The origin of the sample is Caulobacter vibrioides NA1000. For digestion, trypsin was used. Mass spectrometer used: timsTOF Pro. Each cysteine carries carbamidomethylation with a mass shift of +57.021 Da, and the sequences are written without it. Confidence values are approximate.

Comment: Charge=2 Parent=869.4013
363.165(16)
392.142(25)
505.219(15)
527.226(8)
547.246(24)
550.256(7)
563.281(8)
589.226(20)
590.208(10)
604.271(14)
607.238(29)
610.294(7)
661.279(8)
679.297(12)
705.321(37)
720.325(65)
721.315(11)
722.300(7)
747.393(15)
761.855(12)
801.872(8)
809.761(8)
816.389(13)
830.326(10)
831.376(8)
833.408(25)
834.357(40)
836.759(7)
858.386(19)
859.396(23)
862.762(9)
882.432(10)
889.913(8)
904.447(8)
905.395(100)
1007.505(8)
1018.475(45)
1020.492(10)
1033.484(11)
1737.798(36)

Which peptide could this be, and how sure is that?
  SQFEDLIAETGGDAER - 0.99

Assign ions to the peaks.
905.395 y9, 720.325 b6, 1018.475 y10, 834.357 y8, 705.321 y7, 1737.798 precursor, 607.238 b5, 833.408 b7, 392.142 int(FED), 547.246 y5, 589.226 b5-H2O, 363.165 b3, 604.271 y6, 816.389 b7-NH3, 761.855 y14 2+, 1033.484 b9, 590.208 b5-NH3, 904.447 b8

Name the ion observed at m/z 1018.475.
m/z 1018.475: y10, the last 10 residues (IAETGGDAER), charge 1+.